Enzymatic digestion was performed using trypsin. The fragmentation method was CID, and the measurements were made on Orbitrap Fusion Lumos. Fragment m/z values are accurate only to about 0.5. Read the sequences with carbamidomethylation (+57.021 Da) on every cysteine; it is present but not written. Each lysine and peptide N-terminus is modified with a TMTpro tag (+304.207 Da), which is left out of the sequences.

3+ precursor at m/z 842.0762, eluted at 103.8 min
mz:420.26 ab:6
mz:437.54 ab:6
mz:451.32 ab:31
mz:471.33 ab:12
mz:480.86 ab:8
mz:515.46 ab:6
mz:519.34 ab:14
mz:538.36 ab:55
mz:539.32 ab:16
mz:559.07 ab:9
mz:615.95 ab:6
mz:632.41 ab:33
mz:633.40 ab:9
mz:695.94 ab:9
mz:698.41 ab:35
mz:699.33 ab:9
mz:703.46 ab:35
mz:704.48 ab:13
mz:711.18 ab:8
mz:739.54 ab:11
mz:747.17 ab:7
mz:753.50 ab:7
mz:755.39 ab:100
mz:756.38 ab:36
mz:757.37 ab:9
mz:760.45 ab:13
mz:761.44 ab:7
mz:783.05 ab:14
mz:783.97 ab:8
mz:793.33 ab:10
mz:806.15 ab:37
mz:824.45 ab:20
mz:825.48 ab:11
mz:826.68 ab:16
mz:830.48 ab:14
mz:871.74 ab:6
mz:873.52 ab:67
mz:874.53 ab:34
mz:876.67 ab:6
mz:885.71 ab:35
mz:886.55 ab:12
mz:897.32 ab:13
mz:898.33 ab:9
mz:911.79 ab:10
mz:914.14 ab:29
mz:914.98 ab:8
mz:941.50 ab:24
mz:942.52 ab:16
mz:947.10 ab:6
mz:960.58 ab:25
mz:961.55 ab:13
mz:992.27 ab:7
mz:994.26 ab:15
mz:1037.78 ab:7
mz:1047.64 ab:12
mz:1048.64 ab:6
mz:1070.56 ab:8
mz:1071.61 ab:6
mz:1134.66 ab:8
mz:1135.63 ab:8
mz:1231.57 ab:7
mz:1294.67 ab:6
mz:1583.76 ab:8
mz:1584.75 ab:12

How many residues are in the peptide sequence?
Length: 17 residues.

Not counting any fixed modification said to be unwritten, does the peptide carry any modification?
The answer is no.

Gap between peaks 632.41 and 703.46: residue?
Measured gap 71.05 versus residue mass 71.04: a match to alanine (A).

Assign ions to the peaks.
mz,ion
451.32,y1
538.36,y2
698.41,y3
755.39,y4
941.50,y5
471.33,y5^2
1070.56,y6
615.95,y7^2
695.94,y8^2
739.54,y9^2
783.05,y10^2
826.68,y11^2
911.79,y13^2
947.10,y14^2
420.26,b1
519.34,b2
632.41,b3
703.46,b4
760.45,b5
873.52,b6
960.58,b7
480.86,b7^2
1047.64,b8
1134.66,b9
1294.67,b10
1583.76,b12
885.71,b13^2
914.14,b14^2
994.26,b15^2
515.46,b8-H2O^2
559.07,b9-H2O^2
876.67,b13-H2O^2
539.32,y2 13C
633.40,b3 13C
699.33,y3 13C
704.48,b4 13C
756.38,y4 13C
761.44,b5 13C
874.53,b6 13C
961.55,b7 13C
1048.64,b8 13C
1071.61,y6 13C

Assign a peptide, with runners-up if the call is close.
DVLAGLSSSCCEWGCSK, probability 99%

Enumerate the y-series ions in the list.
y1, y2, y3, y4, y5, y6, y7, y8, y9, y10, y11, y13 and y14.